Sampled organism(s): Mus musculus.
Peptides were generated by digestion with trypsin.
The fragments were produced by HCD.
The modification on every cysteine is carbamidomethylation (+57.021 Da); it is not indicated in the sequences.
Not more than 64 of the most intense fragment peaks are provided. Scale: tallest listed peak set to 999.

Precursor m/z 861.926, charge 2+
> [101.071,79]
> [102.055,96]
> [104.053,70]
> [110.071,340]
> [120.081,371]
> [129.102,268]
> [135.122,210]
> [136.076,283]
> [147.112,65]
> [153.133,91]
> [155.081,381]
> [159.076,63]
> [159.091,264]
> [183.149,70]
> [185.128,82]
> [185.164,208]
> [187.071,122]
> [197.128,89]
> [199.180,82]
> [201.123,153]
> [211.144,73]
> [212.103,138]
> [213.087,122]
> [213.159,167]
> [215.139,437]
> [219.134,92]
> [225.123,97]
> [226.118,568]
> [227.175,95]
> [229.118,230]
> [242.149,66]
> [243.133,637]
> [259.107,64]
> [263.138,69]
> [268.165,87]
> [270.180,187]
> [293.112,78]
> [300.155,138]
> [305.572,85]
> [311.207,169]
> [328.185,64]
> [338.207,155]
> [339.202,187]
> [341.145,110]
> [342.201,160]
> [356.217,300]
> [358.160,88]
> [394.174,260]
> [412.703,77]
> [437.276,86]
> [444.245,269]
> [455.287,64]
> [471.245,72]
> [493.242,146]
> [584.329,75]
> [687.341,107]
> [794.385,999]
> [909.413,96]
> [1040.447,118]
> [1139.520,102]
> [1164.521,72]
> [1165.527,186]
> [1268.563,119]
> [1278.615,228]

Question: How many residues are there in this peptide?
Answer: Its length is 15 residues.

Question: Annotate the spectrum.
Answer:
147.112	y1
394.174	y3
493.242	y4
794.385	y7
909.413	y8
1040.447	y9
1139.520	y10
1268.563	y11
243.133	b2
356.217	b3
455.287	b4
584.329	b5
129.102	y1-18
225.123	b2-18
338.207	b3-18
437.276	b4-18
102.055	a1
215.139	a2
328.185	internal-VEV
342.201	internal-LVE
104.053	imm M
120.081	imm F

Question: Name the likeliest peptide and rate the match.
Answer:
* EILVEVMDPGFVCSK (prob. 0.99)

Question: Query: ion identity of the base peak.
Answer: What appears at m/z 794.385 is y7, namely the last 7 residues (PGFVCSK), charge 1+.

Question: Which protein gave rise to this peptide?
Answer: Prosaposin (Psap, Q61207), residues 497 to 511.